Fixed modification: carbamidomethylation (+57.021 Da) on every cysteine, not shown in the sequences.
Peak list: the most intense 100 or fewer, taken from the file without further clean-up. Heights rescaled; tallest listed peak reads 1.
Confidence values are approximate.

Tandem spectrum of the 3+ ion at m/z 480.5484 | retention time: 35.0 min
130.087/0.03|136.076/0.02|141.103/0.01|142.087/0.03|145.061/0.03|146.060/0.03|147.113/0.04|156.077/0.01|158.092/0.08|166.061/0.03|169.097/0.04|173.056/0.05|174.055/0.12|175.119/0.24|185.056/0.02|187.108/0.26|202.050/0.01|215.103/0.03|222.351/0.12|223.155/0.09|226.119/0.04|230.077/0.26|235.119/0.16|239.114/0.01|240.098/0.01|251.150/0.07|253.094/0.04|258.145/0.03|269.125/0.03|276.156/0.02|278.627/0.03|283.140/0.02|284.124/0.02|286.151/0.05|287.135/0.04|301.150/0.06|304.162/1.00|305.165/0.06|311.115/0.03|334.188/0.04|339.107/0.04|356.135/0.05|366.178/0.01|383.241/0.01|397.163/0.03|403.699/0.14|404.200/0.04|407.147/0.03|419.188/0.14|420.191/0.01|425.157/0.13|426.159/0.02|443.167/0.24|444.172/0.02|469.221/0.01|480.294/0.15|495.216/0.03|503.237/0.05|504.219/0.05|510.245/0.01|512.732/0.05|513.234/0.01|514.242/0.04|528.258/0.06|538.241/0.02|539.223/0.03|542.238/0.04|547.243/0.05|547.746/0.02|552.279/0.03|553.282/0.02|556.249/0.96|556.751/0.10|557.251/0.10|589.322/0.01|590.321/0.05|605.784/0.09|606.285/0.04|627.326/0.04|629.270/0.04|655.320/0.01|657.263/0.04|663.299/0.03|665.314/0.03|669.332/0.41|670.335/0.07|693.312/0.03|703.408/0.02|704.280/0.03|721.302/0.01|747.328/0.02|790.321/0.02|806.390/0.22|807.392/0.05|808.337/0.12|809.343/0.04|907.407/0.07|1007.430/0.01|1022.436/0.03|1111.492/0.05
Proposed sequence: GGDVSW[Dioxidation]HIHDER
Match confidence: 90%
PTMs: dioxidation on W6
Formula: C60H86N20O22
Precursor mass error: +0.6 ppm
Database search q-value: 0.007
Measured neutral mass: 1438.623 Da
Order taken from the database: none
Fragment annotation: 145.061 GD-CO internal, 158.092 y1-NH3, 169.097 VS-H2O internal, 173.056 GD internal, 175.119 y1, 187.108 VS internal, 215.103 DV internal, 223.155 HI-CO internal, 230.077 b3, 251.150 HI internal, 253.094 HD internal, 278.627 y4++, 286.151 y2-H2O, 287.135 y2-NH3, 304.162 y2, 305.165 y2 iso1, 356.135 W[Dioxidation]H internal, 366.178 IHD internal, 403.699 y6++, 404.200 y6++ iso1, 419.188 y3, 420.191 y3 iso1, 425.157 SW[Dioxidation]H-H2O internal, 426.159 SW[Dioxidation]H-H2O internal iso1, 443.167 SW[Dioxidation]H internal, 444.172 SW[Dioxidation]H internal iso1, 469.221 W[Dioxidation]HI internal, 503.237 HIHD internal, 504.219 y7-NH3++, 512.732 y7++, 513.234 y7++ iso1, 538.241 y4-H2O, 539.223 y4-NH3, 542.238 VSW[Dioxidation]H internal, 547.243 y8-H2O++, 547.746 y8-H2O++ iso1, 556.249 y4, 557.251 y4 iso1, 605.784 y9++, 606.285 y9++ iso1, 663.299 y10++, 669.332 y5, 670.335 y5 iso1, 806.390 y6, 807.392 y6 iso1, 1007.430 y7-NH3, 1111.492 y8

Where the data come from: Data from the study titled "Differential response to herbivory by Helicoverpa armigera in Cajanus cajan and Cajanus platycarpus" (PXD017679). Species of origin: Cajanus cajan. Conditions of this sample: material: leaf. The peptides come from proteins digested with trypsin. The instrument in this experiment was Q Exactive HF.